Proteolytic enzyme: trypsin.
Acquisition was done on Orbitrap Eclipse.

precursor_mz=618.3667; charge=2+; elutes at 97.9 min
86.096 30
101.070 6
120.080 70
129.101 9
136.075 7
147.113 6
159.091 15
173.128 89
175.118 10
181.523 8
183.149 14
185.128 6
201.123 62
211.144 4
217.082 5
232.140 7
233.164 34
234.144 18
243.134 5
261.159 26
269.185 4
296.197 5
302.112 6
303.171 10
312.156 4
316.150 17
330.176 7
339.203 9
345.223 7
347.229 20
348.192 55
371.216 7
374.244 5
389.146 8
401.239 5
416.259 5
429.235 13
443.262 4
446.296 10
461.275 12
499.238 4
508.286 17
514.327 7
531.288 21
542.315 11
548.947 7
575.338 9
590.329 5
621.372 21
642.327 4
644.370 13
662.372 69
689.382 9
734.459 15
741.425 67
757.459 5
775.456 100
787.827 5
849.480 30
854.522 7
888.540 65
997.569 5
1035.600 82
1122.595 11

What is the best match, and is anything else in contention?
SLFLLSEVISK
Reliability: high

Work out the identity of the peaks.
y(1) at 147.113, y(2) at 234.144, y(3) at 347.229, y(4) at 446.296, y(5) at 575.338, y(6) at 662.372, y(7) at 775.456, y(8) at 888.540, y(9) at 1035.600, b(2) at 201.123, b(3) at 348.192, b(4) at 461.275, y(1)-18 at 129.101, b(3)-18 at 330.176, b(4)-18 at 443.262, a(2) at 173.128, int(SE) at 217.082, int(LF-28) at 233.164, int(LF) at 261.159, int(SEV) at 316.150, int(LFL) at 374.244, int(LSEV) at 429.235, immonium L/I at 86.096, immonium F at 120.080

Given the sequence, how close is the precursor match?
Calculated m/z: 618.3659; error: +1.3 ppm.

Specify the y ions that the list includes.
y1, y2, y3, y4, y5, y6, y7, y8 and y9.